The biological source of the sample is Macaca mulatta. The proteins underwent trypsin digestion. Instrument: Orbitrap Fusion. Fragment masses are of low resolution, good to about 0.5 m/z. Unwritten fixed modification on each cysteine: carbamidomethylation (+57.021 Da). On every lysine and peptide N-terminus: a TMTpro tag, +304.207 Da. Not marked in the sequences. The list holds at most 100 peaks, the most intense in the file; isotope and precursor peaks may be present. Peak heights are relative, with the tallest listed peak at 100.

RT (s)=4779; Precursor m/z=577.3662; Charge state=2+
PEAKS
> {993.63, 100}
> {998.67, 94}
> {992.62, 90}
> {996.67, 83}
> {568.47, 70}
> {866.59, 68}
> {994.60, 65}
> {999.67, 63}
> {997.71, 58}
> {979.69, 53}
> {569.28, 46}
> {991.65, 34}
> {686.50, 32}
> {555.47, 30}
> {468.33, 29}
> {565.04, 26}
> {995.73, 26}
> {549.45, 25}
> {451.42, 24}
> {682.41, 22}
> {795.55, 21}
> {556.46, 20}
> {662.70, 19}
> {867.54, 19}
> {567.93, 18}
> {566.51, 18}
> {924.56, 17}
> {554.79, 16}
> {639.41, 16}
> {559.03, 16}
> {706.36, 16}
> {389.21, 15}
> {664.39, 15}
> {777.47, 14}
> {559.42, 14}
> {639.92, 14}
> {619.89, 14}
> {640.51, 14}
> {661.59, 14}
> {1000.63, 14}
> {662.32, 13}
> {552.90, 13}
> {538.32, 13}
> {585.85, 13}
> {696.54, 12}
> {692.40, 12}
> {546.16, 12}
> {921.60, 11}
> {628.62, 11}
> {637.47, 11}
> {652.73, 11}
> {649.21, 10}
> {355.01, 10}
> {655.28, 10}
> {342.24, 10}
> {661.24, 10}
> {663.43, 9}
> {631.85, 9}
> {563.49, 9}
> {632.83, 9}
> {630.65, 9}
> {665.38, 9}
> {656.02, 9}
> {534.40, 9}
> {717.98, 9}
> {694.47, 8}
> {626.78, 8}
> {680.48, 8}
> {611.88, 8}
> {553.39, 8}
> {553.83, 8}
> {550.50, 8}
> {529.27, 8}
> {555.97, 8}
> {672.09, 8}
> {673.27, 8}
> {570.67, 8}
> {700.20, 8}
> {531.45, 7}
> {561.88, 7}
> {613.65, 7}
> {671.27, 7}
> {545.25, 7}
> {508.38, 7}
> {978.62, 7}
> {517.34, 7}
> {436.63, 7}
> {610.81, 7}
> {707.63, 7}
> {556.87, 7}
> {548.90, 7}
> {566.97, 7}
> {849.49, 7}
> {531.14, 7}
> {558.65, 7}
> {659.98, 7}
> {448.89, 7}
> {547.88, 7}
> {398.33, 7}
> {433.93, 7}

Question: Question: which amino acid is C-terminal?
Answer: Arginine [R].

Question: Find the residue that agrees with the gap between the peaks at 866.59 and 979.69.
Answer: Spacing 113.10 -> leucine or isoleucine (L/I), residue mass 113.08.

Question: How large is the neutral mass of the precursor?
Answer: The expression (m/z − 1.00728) × 2 evaluates to 1152.718 Da.

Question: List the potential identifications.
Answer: YLTLAIR
Est. probability: 95%

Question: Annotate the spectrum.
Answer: 342.24 y3-NH3, 468.33 b1, 553.39 a2, 563.49 b2-H2O, 568.47 precursor-H2O++, 664.39 b3-H2O, 682.41 b3, 686.50 y6, 795.55 b4, 866.59 b5, 867.54 b5 M+1, 979.69 b6

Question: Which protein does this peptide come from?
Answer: Repulsive guidance molecule BMP co-receptor b (RGMB, F7CBY1), residues 330 to 336 (not unique: other genes encoding it, 1).